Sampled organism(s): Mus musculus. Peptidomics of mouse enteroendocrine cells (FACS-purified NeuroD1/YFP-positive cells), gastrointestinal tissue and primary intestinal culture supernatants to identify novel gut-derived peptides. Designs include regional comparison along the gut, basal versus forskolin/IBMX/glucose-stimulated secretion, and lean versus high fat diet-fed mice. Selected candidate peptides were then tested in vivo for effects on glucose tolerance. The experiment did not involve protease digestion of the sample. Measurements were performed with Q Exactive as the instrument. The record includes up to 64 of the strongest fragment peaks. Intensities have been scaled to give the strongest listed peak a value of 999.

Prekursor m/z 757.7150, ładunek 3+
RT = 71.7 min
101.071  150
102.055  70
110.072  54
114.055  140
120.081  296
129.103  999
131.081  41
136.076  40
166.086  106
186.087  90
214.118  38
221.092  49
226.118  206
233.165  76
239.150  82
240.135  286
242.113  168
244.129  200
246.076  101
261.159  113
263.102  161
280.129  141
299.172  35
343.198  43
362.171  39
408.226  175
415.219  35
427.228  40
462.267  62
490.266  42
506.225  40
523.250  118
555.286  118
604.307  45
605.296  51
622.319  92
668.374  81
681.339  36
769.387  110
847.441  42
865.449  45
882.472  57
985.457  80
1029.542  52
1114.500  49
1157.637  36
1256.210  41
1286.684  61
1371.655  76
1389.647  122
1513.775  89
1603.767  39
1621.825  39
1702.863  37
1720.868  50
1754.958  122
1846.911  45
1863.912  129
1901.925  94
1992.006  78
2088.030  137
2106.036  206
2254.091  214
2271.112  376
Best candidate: [Acetyl]-AQKGQLSDDEKFLFVDKNF 99%
Modifications: acetylation on the N-terminus
Molecular formula: C103H155N25O33
Calculated mass: 2270.1219 Da
Mass error: +0.6 ppm
Share of listed intensity explained: 55%
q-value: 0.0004
Organism: Mus musculus
Neutral mass: 2270.123 Da
Order taken from the database: S7-D9
Fragment matches: 166.086 [y1], 280.129 [y2], 408.226 [y3], 523.250 [y4], 622.319 [y5], 769.387 [y6], 882.472 [y7], 1029.542 [y8], 1157.637 [y9], 1286.684 [y10], 1603.767 [y13], 1901.925 [y16], 114.055 [b1], 242.113 [b2], 427.228 [b4], 214.118 [b4++], 555.286 [b5], 668.374 [b6], 985.457 [b9], 1114.500 [b10], 1863.912 [b16], 1992.006 [b17], 2106.036 [b18], 263.102 [y2-NH3], 506.225 [y4-NH3], 604.307 [y5-H2O], 605.296 [y5-NH3], 865.449 [y7-NH3], 1371.655 [b12-H2O], 2088.030 [b18-H2O], 186.087 [internal-GQ], 233.165 [internal-FL-CO], 244.129 [internal-DK], 261.159 [internal-FL], 299.172 [internal-GQL], 343.198 [internal-VDK], 362.171 [internal-FVD], 490.266 [internal-FVDK], 101.071 [immonium Q], 102.055 [immonium E], 120.081 [immonium F]